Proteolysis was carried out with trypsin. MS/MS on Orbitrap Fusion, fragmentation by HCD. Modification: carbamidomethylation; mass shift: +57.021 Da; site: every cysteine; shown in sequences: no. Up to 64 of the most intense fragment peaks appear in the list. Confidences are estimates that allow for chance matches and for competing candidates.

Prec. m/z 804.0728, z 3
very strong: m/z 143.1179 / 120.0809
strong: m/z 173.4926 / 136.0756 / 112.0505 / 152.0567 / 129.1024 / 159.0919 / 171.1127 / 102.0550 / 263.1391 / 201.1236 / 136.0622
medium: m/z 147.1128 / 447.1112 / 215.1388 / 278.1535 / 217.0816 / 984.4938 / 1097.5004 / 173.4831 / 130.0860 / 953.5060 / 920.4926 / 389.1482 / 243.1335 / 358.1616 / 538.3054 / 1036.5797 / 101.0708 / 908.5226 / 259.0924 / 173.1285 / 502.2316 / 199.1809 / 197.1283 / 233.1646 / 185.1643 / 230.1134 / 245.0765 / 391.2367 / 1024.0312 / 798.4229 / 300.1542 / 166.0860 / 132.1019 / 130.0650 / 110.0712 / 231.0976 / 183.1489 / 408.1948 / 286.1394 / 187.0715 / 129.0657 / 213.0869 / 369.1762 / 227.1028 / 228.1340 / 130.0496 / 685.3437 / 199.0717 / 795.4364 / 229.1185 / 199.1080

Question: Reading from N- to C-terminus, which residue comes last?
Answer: K, that is, lysine.

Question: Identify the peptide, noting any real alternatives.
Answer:
#1 GLEPERIIGATDSSGELM(+15.99)FLMK 0.99

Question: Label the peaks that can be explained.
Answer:
- 102.0550: imm(E)
- 120.0809: imm(F)
- 129.1024: y1-H2O
- 130.0860: y1-NH3
- 143.1179: a2
- 147.1128: y1
- 171.1127: b2
- 230.1134: internal GAT
- 278.1535: y2
- 300.1542: b3
- 391.2367: y3
- 408.1948: internal LM(+15.99)F
- 538.3054: y4
- 685.3437: y5
- 795.4364: b7
- 798.4229: y6
- 908.5226: b8
- 920.4926: y8-CH4SO
- 984.4938: y8
- 1036.5797: b10

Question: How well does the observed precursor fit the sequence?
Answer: The error is +1.9 ppm relative to the theoretical m/z of 804.0713.

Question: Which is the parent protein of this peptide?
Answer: Chromobox protein homolog 1 (CBX1, P83916), residues 116 to 137.